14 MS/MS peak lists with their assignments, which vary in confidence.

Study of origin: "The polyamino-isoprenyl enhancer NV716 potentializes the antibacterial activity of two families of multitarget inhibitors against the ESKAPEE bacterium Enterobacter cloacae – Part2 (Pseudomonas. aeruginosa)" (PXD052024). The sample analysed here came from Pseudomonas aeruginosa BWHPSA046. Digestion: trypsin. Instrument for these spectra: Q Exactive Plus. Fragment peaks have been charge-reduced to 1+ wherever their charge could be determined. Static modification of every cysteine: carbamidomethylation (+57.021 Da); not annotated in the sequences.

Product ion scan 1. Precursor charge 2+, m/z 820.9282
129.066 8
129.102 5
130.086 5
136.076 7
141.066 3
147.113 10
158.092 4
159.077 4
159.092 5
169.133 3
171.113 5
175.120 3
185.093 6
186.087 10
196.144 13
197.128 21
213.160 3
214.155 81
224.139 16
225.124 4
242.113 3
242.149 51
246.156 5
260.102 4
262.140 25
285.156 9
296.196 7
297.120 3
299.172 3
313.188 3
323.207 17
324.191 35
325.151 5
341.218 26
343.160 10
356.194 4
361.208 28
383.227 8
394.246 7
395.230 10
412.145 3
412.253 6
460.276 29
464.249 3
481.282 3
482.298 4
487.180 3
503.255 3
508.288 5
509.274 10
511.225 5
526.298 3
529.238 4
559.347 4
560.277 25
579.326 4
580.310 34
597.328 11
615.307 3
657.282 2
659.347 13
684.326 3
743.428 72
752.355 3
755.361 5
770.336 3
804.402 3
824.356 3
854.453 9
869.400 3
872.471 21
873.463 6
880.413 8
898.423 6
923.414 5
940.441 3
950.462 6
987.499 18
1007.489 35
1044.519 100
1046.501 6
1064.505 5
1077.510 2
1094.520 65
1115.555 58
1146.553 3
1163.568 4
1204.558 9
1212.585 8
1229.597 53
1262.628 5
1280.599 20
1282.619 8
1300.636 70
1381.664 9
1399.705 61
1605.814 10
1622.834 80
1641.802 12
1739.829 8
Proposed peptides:
1) QIVANAGDEPSVVVDK, 99%
Peaks accounted for: [(147.113, "y1+ +K"), (262.140, "y2+ +D"), (361.208, "y3+ +V"), (460.276, "y4+ +V"), (559.347, "y5+ +V"), (743.428, "y7+ +PS"), (872.471, "y8+ +E"), (987.499, "y9+ +D"), (1044.519, "y10+ +G"), (1115.555, "y11+ +A"), (1229.597, "y12+ +N"), (615.307, "y12++"), (1300.636, "y13+ +A"), (1399.705, "y14+ +V"), (242.149, "b2+ +QI"), (341.218, "b3+ +V"), (412.253, "b4+ +A"), (526.298, "b5+ +N"), (597.328, "b6+ +A"), (898.423, "b9+ +GDE"), (129.102, "y1-H2O+"), (130.086, "y1-NH3+"), (854.453, "y8-H2O+"), (1282.619, "y13-H2O+"), (224.139, "b2-H2O+"), (225.124, "b2-NH3+"), (323.207, "b3-H2O+"), (324.191, "b3-NH3+"), (394.246, "b4-H2O+"), (395.230, "b4-NH3+"), (508.288, "b5-H2O+"), (509.274, "b5-NH3+"), (579.326, "b6-H2O+"), (580.310, "b6-NH3+"), (752.355, "b8-NH3+"), (880.413, "b9-H2O+"), (1064.505, "b11-H2O+"), (1163.568, "b12-H2O+"), (1262.628, "b13-H2O+"), (214.155, "a2+"), (129.066, "int. AG"), (158.092, "int. AN-CO"), (171.113, "int. VA"), (185.093, "int. PS"), (186.087, "int. AN"), (213.160, "int. IV"), (285.156, "int. VAN"), (356.194, "int. VANA"), (383.227, "int. PSVV"), (482.298, "int. PSVVV")]

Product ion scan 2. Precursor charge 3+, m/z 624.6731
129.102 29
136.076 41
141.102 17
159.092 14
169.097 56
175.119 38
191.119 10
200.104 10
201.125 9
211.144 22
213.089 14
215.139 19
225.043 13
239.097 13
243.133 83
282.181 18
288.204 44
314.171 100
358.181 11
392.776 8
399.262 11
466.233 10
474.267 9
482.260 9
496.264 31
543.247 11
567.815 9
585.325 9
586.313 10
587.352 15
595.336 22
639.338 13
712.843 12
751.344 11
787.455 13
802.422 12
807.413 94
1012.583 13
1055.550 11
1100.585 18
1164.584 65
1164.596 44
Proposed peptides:
1) LEALPALPLM[Oxidation]PDVPHSR, 90%
Peaks accounted for: [(175.119, "y1+ +R"), (496.264, "y4+ +PHS"), (807.413, "y7+ +PDV"), (1164.584, "y10+ +PLM[Oxidation]"), (639.338, "y11++ +L"), (243.133, "b2+ +LE"), (314.171, "b3+ +A"), (1100.585, "y10-CH4SO+"), (215.139, "a2+"), (141.102, "int. PA-CO"), (169.097, "int. PA"), (211.144, "int. LP"), (213.089, "int. PD"), (282.181, "int. ALP"), (358.181, "int. PLM[Oxidation]")]

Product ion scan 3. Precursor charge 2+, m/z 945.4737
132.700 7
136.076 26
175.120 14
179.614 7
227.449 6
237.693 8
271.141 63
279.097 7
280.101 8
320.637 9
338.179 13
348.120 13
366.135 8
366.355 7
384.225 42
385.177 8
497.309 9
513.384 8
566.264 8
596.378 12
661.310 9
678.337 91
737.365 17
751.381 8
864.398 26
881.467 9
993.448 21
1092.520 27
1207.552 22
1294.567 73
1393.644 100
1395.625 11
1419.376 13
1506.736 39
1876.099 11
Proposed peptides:
1) AAQIIVSDVEGEPGWYR, 99%
Peaks accounted for: [(175.120, "y1+ +R"), (338.179, "y2+ +Y"), (678.337, "y5+ +PGW"), (864.398, "y7+ +GE"), (993.448, "y8+ +E"), (1092.520, "y9+ +V"), (1207.552, "y10+ +D"), (1294.567, "y11+ +S"), (1393.644, "y12+ +V"), (1506.736, "y13+ +I"), (271.141, "b3+ +AAQ"), (384.225, "b4+ +I"), (497.309, "b5+ +I"), (596.378, "b6+ +V"), (661.310, "y5-NH3+"), (136.076, "immonium Y")]

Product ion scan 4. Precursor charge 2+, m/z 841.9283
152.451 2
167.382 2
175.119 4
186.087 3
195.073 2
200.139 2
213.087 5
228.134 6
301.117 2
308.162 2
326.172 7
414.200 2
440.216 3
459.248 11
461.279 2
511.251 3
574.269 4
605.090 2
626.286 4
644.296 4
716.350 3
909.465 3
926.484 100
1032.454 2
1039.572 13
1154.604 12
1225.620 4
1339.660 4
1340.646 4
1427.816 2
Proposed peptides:
1) ETLNADIPLAADHFR, 99%
Peaks accounted for: [(175.119, "y1+ +R"), (459.248, "y3+ +HF"), (574.269, "y4+ +D"), (716.350, "y6+ +AA"), (926.484, "y8+ +PL"), (1039.572, "y9+ +I"), (1154.604, "y10+ +D"), (1225.620, "y11+ +A"), (1339.660, "y12+ +N"), (644.296, "b6+"), (909.465, "y8-NH3+"), (213.087, "b2-H2O+"), (326.172, "b3-H2O+"), (440.216, "b4-H2O+"), (511.251, "b5-H2O+"), (626.286, "b6-H2O+"), (186.087, "int. NA"), (200.139, "int. LN-CO"), (228.134, "int. LN"), (301.117, "int. NAD"), (414.200, "int. LNAD")]

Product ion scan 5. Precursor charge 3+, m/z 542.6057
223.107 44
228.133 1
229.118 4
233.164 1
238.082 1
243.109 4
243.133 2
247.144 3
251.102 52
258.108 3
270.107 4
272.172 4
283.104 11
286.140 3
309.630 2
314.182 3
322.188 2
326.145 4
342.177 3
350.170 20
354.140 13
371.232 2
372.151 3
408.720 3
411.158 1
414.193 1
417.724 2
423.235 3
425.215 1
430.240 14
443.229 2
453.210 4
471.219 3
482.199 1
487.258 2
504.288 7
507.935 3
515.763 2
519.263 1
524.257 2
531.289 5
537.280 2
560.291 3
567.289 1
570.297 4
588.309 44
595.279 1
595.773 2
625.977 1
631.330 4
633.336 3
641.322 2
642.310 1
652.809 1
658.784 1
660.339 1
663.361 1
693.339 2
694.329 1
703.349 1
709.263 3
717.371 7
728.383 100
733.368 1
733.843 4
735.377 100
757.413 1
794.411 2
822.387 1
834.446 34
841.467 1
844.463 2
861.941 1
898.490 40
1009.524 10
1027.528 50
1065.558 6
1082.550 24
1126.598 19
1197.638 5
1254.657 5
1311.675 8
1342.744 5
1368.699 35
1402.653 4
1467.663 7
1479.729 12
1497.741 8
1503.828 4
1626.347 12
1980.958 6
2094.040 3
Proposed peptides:
1) GAEGGGAVEGLPAHTFR, 99%
Peaks accounted for: [(322.188, "y2+ +FR"), (423.235, "y3+ +T"), (560.291, "y4+ +H"), (631.330, "y5+ +A"), (728.383, "y6+ +P"), (841.467, "y7+ +L"), (898.490, "y8+ +G"), (1027.528, "y9+ +E"), (1126.598, "y10+ +V"), (1197.638, "y11+ +A"), (1254.657, "y12+ +G"), (1311.675, "y13+ +G"), (1368.699, "y14+ +G"), (1497.741, "y15+ +E"), (258.108, "b3+ +GAE"), (372.151, "b5+ +GG"), (652.809, "b15++"), (1009.524, "y9-H2O+"), (1479.729, "y15-H2O+"), (354.140, "b5-H2O+"), (411.158, "b6-H2O+"), (482.199, "b7-H2O+"), (228.133, "int. GAV"), (243.109, "int. GGGA"), (286.140, "int. VEG")]

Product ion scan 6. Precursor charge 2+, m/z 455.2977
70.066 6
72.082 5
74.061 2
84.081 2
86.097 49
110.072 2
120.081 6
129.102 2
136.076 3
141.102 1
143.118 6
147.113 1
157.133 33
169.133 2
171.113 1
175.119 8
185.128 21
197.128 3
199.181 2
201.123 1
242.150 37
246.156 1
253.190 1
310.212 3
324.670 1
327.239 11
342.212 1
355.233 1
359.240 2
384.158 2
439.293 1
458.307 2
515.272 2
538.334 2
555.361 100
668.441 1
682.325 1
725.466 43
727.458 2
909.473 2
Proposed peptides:
1) ALGLPVLAR, 99%
Peaks accounted for: [(175.119, "y1+ +R"), (246.156, "y2+ +A"), (359.240, "y3+ +L"), (458.307, "y4+ +V"), (555.361, "y5+ +P"), (668.441, "y6+ +L"), (725.466, "y7+ +G"), (185.128, "b2+ +AL"), (242.150, "b3+ +G"), (355.233, "b4+ +L"), (342.212, "y3-NH3+"), (538.334, "y5-NH3+"), (157.133, "a2+"), (327.239, "a4+"), (143.118, "int. LG-CO"), (169.133, "int. PV-CO"), (171.113, "int. LG"), (197.128, "int. PV"), (310.212, "int. LPV"), (70.066, "immonium P"), (72.082, "immonium V"), (86.097, "immonium L/I")]

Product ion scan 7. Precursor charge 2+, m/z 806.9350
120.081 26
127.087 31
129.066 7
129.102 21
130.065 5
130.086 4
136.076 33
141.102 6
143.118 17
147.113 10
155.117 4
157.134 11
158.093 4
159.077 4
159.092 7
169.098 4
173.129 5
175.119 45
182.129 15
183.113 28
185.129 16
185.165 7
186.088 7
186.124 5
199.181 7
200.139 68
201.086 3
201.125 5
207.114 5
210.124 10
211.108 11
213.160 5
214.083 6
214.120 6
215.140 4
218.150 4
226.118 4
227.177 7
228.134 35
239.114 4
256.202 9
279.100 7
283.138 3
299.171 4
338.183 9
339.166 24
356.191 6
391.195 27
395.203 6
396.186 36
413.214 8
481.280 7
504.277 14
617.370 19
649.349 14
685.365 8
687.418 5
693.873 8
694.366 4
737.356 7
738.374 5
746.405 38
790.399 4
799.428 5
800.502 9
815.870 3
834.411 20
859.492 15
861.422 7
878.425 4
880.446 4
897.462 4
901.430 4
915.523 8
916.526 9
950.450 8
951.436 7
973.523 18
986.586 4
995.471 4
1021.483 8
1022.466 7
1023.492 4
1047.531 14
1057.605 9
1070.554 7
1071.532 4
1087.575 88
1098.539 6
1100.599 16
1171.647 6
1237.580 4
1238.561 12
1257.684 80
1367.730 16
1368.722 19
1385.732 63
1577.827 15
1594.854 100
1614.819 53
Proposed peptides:
1) QVQGINNIELITDR, 99%
Peaks accounted for: [(175.119, "y1+ +R"), (391.195, "y3+ +TD"), (504.277, "y4+ +I"), (617.370, "y5+ +L"), (746.405, "y6+ +E"), (859.492, "y7+ +I"), (973.523, "y8+ +N"), (1087.575, "y9+ +N"), (1257.684, "y11+ +GI"), (1385.732, "y12+ +Q"), (228.134, "b2+ +QV"), (356.191, "b3+ +Q"), (413.214, "b4+ +G"), (158.093, "y1-NH3+"), (1070.554, "y9-NH3+"), (1367.730, "y12-H2O+"), (1368.722, "y12-NH3+"), (210.124, "b2-H2O+"), (211.108, "b2-NH3+"), (338.183, "b3-H2O+"), (339.166, "b3-NH3+"), (395.203, "b4-H2O+"), (396.186, "b4-NH3+"), (737.356, "b7-NH3+"), (200.139, "a2+"), (186.088, "int. QG"), (199.181, "int. LI-CO"), (215.140, "int. IT"), (227.177, "int. LI"), (299.171, "int. QGI")]

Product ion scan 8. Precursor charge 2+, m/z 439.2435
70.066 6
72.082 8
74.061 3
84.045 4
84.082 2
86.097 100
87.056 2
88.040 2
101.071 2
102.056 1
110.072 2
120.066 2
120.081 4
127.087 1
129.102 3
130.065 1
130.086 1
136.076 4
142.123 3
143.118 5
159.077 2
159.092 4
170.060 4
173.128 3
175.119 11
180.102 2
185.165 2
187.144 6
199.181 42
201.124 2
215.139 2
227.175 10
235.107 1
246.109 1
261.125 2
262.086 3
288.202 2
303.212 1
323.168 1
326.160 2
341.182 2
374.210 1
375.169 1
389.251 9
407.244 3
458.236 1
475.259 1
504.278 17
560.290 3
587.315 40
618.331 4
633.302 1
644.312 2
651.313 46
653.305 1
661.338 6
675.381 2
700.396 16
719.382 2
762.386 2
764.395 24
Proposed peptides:
1) LLM[Oxidation]DTLR, 99%
Peaks accounted for: [(175.119, "y1+ +R"), (288.202, "y2+ +L"), (389.251, "y3+ +T"), (504.278, "y4+ +D"), (651.313, "y5+ +M[Oxidation]"), (326.160, "y5++"), (764.395, "y6+ +L"), (227.175, "b2+ +LL"), (374.210, "b3+ +M[Oxidation]"), (587.315, "y5-CH4SO+"), (633.302, "y5-H2O+"), (700.396, "y6-CH4SO+"), (199.181, "a2+"), (407.244, "parent-CH4SO++"), (187.144, "int. TL-CO"), (215.139, "int. TL"), (261.125, "int. LM[Oxidation]"), (74.061, "immonium T"), (86.097, "immonium L/I"), (88.040, "immonium D")]

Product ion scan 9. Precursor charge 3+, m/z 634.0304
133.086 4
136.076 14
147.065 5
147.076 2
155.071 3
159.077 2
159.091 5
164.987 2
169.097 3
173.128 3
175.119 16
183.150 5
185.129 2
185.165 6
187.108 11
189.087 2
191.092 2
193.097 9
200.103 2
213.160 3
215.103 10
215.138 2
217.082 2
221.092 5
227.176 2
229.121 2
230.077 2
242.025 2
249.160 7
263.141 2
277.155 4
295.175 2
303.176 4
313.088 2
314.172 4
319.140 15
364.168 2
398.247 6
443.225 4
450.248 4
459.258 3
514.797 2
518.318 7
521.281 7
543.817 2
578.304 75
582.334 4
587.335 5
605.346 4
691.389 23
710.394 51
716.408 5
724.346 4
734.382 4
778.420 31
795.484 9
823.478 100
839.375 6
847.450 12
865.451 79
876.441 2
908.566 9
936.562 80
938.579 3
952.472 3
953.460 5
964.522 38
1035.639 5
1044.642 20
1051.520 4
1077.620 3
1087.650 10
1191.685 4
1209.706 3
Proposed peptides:
1) LRPSGAAGLLVSSLGAFQR, 99%
Peaks accounted for: [(175.119, "y1+ +R"), (303.176, "y2+ +Q"), (450.248, "y3+ +F"), (521.281, "y4+ +A"), (578.304, "y5+ +G"), (691.389, "y6+ +L"), (778.420, "y7+ +S"), (865.451, "y8+ +S"), (964.522, "y9+ +V"), (582.334, "b6+"), (710.394, "b8+ +AG"), (823.478, "b9+ +L"), (936.562, "b10+ +L"), (1035.639, "b11+ +V"), (518.318, "b11++"), (605.346, "b13++ +SS"), (587.335, "y11-NH3++"), (1191.685, "b13-H2O+"), (795.484, "a9+"), (908.566, "a10+"), (169.097, "int. VS-H2O"), (185.165, "int. LV-CO"), (187.108, "int. VS"), (200.103, "int. GAA"), (213.160, "int. LV"), (227.176, "int. LL")]

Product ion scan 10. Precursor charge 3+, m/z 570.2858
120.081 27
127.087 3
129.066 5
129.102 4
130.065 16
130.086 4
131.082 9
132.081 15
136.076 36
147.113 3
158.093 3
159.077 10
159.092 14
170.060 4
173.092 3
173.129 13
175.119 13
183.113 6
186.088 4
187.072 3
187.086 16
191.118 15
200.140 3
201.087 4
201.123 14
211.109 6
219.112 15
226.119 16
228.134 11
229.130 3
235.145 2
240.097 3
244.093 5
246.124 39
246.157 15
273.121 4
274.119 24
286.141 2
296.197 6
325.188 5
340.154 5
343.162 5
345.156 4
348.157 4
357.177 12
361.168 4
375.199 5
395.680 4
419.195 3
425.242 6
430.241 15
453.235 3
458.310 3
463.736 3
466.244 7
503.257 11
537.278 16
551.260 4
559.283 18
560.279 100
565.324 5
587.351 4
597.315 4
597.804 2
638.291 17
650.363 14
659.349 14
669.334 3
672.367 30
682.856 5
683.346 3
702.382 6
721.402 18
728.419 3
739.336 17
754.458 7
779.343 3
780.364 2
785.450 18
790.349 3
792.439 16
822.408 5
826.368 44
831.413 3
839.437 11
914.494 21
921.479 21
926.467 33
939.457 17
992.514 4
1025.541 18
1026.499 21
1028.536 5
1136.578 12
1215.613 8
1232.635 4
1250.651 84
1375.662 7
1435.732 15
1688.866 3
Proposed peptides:
1) SWANPQVSHDELVAR, 99%
Peaks accounted for: [(175.119, "y1+ +R"), (246.157, "y2+ +A"), (458.310, "y4+ +LV"), (587.351, "y5+ +E"), (702.382, "y6+ +D"), (839.437, "y7+ +H"), (926.467, "y8+ +S"), (463.736, "y8++"), (1025.541, "y9+ +V"), (1250.651, "y11+ +PQ"), (682.856, "y12++ +N"), (1435.732, "y13+ +A"), (274.119, "b2+ +SW"), (345.156, "b3+ +A"), (158.093, "y1-NH3+"), (229.130, "y2-NH3+"), (822.408, "y7-NH3+"), (1136.578, "y10-NH3+"), (1232.635, "y11-H2O+"), (246.124, "a2+"), (325.188, "int. PQV"), (159.092, "immonium W")]

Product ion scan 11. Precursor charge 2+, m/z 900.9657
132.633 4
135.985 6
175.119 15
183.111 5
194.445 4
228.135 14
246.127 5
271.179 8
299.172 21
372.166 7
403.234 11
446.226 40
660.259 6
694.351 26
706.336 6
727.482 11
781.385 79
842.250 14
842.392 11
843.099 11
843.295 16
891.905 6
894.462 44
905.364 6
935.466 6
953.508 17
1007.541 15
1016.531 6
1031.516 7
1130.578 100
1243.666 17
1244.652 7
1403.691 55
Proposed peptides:
1) GVAAVCIGGGEATAIAVER, 45%
2) GVAAVCIGGGEATALAVER, 45%
These differ only by I and L, which have the same mass.
Peaks accounted for (best match): [(175.119, "y1+ +R"), (403.234, "y3+ +VE"), (1016.531, "y10+"), (1130.578, "y12+ +GG"), (1243.666, "y13+ +I"), (1403.691, "y14+ +C"), (228.135, "b3+ +GVA"), (299.172, "b4+ +A"), (271.179, "a4+")]

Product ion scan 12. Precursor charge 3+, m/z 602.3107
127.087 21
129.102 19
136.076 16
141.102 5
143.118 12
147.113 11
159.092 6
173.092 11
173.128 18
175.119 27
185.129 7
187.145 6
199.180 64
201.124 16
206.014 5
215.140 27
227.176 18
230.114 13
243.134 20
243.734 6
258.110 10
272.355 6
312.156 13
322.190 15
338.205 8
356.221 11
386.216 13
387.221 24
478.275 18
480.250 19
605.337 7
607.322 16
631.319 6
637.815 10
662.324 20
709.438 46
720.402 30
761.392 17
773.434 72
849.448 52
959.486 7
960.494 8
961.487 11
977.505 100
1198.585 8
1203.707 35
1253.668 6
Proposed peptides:
1) ELIIAESEM[Oxidation]PALM[Oxidation]GLR, 90%
Peaks accounted for: [(175.119, "y1+ +R"), (773.434, "y7+"), (387.221, "y7++"), (243.134, "b2+ +EL"), (356.221, "b3+ +I"), (709.438, "y7-CH4SO+"), (338.205, "b3-H2O+"), (215.140, "a2+")]

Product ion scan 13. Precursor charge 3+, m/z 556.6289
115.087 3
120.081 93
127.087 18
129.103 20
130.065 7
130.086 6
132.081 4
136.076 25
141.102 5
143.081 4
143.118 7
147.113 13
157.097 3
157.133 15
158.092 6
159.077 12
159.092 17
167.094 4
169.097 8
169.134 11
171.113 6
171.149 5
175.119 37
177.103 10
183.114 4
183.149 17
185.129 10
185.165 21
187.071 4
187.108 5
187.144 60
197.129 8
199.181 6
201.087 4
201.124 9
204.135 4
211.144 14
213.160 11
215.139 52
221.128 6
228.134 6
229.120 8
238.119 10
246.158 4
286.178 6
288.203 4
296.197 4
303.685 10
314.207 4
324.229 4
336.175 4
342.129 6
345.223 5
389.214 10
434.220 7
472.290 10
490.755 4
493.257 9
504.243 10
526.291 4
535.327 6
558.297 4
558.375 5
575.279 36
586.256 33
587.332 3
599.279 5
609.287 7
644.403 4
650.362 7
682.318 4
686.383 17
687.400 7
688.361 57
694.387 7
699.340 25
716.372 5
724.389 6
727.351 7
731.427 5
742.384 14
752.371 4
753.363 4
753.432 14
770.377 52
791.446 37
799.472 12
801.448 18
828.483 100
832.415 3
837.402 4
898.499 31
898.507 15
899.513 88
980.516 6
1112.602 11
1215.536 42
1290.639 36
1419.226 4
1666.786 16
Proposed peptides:
1) QRGEDIAPLLADVDR, 99%
Peaks accounted for: [(175.119, "y1+ +R"), (389.214, "y3+ +VD"), (504.243, "y4+ +D"), (575.279, "y5+ +A"), (688.361, "y6+ +L"), (801.448, "y7+ +L"), (898.499, "y8+ +P"), (586.256, "b5+"), (699.340, "b6+ +I"), (770.377, "b7+ +A"), (434.220, "b8++ +P"), (980.516, "b9+ +L"), (490.755, "b9++"), (158.092, "y1-NH3+"), (336.175, "y6-NH3++"), (682.318, "b6-NH3+"), (752.371, "b7-H2O+"), (753.363, "b7-NH3+"), (742.384, "a7+"), (324.229, "int. PLL")]

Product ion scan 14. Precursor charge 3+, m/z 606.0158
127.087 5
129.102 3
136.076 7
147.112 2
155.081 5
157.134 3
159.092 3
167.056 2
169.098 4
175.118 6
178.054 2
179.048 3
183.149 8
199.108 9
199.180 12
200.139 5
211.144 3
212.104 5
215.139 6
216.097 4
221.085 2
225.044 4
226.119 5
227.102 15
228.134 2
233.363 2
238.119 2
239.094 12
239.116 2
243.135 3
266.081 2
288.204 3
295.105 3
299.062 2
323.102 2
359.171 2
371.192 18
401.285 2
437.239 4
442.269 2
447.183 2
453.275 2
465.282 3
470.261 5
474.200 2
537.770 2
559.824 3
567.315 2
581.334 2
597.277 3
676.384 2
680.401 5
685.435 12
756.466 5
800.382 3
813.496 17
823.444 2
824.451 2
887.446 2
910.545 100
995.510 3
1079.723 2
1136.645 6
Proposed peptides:
1) IEQVPLPEPGAGQVLLR, 99%
Peaks accounted for: [(175.118, "y1+ +R"), (288.204, "y2+ +L"), (401.285, "y3+ +L"), (685.435, "y6+ +GQV"), (756.466, "y7+ +A"), (813.496, "y8+ +G"), (910.545, "y9+ +P"), (1136.645, "y11+ +PE"), (243.135, "b2+ +IE"), (371.192, "b3+ +Q"), (470.261, "b4+ +V"), (567.315, "b5+ +P"), (680.401, "b6+ +L"), (559.824, "y11-H2O++"), (215.139, "a2+"), (442.269, "a4+"), (127.087, "int. PG-CO"), (155.081, "int. PG"), (183.149, "int. PL-CO"), (199.108, "int. PE-CO"), (200.139, "int. QV-CO"), (211.144, "int. PL"), (226.119, "int. PGA"), (227.102, "int. PE"), (228.134, "int. QV"), (437.239, "int. PLPE")]